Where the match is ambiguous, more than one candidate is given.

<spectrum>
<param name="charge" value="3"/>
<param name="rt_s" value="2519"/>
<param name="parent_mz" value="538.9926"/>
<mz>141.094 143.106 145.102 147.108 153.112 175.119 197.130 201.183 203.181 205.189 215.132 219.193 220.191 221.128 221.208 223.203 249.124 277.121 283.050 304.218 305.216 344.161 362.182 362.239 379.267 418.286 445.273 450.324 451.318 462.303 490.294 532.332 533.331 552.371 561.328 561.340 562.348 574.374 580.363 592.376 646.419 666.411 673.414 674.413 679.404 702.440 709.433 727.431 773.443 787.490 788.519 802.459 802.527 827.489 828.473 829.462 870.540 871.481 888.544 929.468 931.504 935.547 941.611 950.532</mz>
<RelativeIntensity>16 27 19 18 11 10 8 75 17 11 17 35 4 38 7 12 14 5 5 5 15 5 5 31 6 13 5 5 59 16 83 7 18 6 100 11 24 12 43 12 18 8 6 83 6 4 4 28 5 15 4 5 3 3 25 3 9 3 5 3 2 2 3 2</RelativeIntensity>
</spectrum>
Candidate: [+304.2054]-GQALITFEK[+304.2054]
Certainty: almost certain, 99%
Next best: none found
Elemental formula: C60[13C]14H123N17[15N]2O20; Error: -2.6 ppm; Share of listed intensity explained: 57%; Backbone bonds with an ion: 8 of 8; Observed mass: 1613.956 Da
Explained peaks: 451.318 = y1, 580.363 = y2, 727.431 = y3, 828.473 = y4, 362.239 = b1, 490.294 = b2, 561.328 = b3, 674.413 = b4, 787.490 = b5, 888.544 = b6, 562.348 = y2-18, 709.433 = y3-18, 870.540 = b6-18, 462.303 = a2, 533.331 = a3, 646.419 = a4, 221.128 = internal TF-28, 249.124 = internal TF

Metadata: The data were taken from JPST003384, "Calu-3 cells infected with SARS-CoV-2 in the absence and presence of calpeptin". Source species: Homo sapiens. Conditions of this sample: strain: Calu-3; material: cells. For digestion, trypsin was used. Acquisition was done on TripleTOF 5600.